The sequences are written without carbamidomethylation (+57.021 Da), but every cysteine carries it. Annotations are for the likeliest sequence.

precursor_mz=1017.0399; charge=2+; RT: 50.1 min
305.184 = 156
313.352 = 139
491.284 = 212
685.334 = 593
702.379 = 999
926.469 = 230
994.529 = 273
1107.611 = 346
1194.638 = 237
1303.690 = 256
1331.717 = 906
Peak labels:
305.184,y3
491.284,y5
685.334,b7
702.379,y7
926.469,y9
994.529,b10
1107.611,b11
1194.638,b12
1331.717,b13
Peptide matches:
  LGGDRGEPIVISHPNSVSAK [highly likely, 90%]
Modified residues: none
Chemical formula: C87H145N27O29
Monoisotopic mass: 2032.0702 Da
Mass error: -2.4 ppm
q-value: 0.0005
Observed mass: 2032.065 Da

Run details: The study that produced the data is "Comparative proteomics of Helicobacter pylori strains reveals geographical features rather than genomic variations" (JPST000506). Sample conditions: organism: Helicobacter pylori. Enzyme used for proteolysis: trypsin.